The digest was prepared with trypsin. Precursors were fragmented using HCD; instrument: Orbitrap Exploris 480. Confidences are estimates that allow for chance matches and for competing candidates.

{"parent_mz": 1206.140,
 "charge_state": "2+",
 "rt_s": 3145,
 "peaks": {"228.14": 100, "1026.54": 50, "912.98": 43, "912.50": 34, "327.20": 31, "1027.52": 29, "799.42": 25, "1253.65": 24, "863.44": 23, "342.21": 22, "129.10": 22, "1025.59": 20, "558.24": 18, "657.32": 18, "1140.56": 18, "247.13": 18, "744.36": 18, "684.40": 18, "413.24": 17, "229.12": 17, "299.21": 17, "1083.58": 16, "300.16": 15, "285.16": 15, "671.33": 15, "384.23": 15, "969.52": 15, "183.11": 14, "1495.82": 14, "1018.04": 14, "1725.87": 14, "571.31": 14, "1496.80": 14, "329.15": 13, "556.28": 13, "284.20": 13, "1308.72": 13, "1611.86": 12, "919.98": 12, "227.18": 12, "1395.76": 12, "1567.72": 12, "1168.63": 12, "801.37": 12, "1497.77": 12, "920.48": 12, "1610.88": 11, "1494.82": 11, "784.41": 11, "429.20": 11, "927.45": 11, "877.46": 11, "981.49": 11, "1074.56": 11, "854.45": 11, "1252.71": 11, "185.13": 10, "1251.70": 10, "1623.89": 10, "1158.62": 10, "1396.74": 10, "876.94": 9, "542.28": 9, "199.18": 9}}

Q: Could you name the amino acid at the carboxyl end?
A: Aspartate (D).

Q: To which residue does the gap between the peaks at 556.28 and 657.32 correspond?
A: The separation is 101.04, consistent with threonine (T) at residue mass 101.05.

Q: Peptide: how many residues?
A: 24 residues in total.

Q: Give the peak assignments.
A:
mz,ion
247.13,y2+ +ID
1158.62,y10+
1610.88,y14+
228.14,b3+ +GAV
327.20,b4+ +V
384.23,b5+ +G
556.28,b7+ +GD
657.32,b8+ +T
744.36,b9+ +S
801.37,b10+ +G
1140.56,b13+ +PEI
1253.65,b14+ +L
1494.82,b16+ +KI
1623.89,b17+ +E
876.94,b18++ +E
1026.54,b21++ +ALD
229.12,y2-H2O+
1495.82,y13-H2O+
1496.80,y13-NH3+
919.98,y17-NH3++
1083.58,y21-H2O++
1168.63,y23-H2O++
1074.56,b22-NH3++
299.21,a4+
185.13,int AL
199.18,int IL-CO
227.18,int IL
300.16,int ALD
329.15,int VGGD
413.24,int ALDL
429.20,int EALD

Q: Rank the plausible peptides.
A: GAVVGGDTSGPEILKIEEALDLID
Certainty: 0.99
Close rivals: none found

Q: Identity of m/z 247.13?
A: The peak at m/z 247.13 is assigned to y2+, which represents the last 2 residues (ID), charge 1+.

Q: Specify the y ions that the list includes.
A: y2, y10 and y14.

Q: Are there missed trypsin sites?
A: Cleavage did not occur after K15; the total is 1.

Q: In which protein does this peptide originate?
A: Translation initiation factor 6 (eif6, Q6M156, Methanococcus maripaludis), residues 204 to 227.